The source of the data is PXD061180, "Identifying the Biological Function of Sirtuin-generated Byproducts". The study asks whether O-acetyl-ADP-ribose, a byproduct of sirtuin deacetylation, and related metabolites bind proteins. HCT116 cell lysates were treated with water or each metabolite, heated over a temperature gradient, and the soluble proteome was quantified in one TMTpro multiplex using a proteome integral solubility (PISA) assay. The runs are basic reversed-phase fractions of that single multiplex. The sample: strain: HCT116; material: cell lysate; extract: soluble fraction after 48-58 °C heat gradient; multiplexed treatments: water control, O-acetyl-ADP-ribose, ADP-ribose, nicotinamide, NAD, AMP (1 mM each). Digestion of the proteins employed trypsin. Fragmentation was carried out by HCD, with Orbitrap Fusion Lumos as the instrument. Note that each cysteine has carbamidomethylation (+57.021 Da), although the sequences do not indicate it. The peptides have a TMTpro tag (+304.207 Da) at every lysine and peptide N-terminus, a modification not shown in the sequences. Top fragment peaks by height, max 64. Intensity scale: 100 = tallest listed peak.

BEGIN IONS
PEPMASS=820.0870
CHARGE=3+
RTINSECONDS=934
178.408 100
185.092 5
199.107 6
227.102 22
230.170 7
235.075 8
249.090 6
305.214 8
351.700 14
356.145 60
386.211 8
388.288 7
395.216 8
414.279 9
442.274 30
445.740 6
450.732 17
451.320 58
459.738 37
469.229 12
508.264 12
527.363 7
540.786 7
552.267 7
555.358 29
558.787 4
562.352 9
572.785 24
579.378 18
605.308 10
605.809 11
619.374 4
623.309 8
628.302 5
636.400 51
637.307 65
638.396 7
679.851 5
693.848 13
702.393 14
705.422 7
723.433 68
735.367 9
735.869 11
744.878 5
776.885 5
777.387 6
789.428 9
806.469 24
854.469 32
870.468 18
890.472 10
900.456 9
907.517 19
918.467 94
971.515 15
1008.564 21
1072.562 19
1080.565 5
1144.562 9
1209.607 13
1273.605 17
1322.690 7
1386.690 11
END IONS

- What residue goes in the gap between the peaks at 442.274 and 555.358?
  Subtraction gives 113.084, which matches the residue mass of leucine or isoleucine (L/I) (113.084).

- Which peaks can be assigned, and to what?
  EP-CO internal = 199.107, EP internal = 227.102, M(ox)S internal = 235.075, TM(ox) internal = 249.090, whole tag = 305.214, b3++ = 351.700, EPE internal = 356.145, b4-H2O++ = 386.211, b4++ = 395.216, a1+ = 414.279, b1+ = 442.274, b5-H2O++ = 450.732, y1+ = 451.320, b5++ = 459.738, PEEI internal = 469.229, b6++ = 508.264, a2+ = 527.363, b2+ = 555.358, y2-NH3+ = 562.352, b7++ = 572.785, y2+ = 579.378, y3-NH3+ = 619.374, b8-H2O++ = 628.302, y3+ = 636.400, b8++ = 637.307, b3-CH4SO+ = 638.396, b9++ = 693.848, b3+ = 702.393, y4-H2O+ = 705.422, y4+ = 723.433, b10-H2O++ = 735.367, b10-H2O++ M+1 = 735.869, b4+ = 789.428, y5-CH4SO+ = 806.469, b5-CH4SO+ = 854.469, y5+ = 870.468, a5+ = 890.472, b5-H2O+ = 900.456, y6-CH4SO+ = 907.517, b5+ = 918.467, y6+ = 971.515, y7-CH4SO+ = 1008.564, y7+ = 1072.562, b7-CH4SO+ = 1080.565, b7+ = 1144.562, b8-CH4SO+ = 1209.607, b8+ = 1273.605, b9-CH4SO+ = 1322.690, b9+ = 1386.690

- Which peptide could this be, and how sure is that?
  HIM(ox)SEPEEITTM(ox)SGQK (almost certain, 99%)

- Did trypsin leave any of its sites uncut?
  There are none.

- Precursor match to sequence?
  By calculation the m/z is 820.0865, which means an error of +0.6 ppm.